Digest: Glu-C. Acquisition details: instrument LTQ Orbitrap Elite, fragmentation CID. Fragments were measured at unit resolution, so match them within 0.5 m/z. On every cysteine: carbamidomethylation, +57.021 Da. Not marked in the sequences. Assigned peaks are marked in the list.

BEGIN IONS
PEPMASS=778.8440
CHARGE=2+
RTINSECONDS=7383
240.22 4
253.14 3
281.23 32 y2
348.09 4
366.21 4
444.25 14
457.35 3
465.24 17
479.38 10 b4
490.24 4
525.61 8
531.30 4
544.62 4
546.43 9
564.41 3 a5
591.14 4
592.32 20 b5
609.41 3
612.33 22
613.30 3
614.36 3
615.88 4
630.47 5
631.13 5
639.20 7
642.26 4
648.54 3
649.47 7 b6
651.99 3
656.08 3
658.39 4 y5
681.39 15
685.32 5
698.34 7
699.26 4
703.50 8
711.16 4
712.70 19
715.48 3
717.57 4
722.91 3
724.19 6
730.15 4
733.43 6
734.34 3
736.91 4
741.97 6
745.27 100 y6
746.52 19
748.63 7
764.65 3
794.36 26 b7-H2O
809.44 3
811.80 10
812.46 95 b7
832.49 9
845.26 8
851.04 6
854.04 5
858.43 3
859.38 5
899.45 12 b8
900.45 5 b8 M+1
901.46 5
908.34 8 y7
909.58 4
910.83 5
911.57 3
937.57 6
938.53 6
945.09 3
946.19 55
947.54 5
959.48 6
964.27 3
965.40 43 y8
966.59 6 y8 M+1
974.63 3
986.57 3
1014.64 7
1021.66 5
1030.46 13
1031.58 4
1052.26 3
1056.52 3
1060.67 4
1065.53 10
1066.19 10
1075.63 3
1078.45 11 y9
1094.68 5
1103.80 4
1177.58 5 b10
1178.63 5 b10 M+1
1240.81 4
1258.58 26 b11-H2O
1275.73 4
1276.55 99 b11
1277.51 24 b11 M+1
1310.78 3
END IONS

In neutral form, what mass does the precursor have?
Result 1555.673 Da; calc: (m/z − 1.00728) × 2.

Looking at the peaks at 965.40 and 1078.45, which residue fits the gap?
The separation is 113.05, consistent with leucine or isoleucine (L/I) at residue mass 113.08.

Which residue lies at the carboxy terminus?
D, aspartate.

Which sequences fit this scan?
LSYDLGYSDYVFD
ID confidence: almost certain, 99%
Alternative assignments: -

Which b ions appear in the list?
b4, b5, b6, b7, b8, b10 and b11.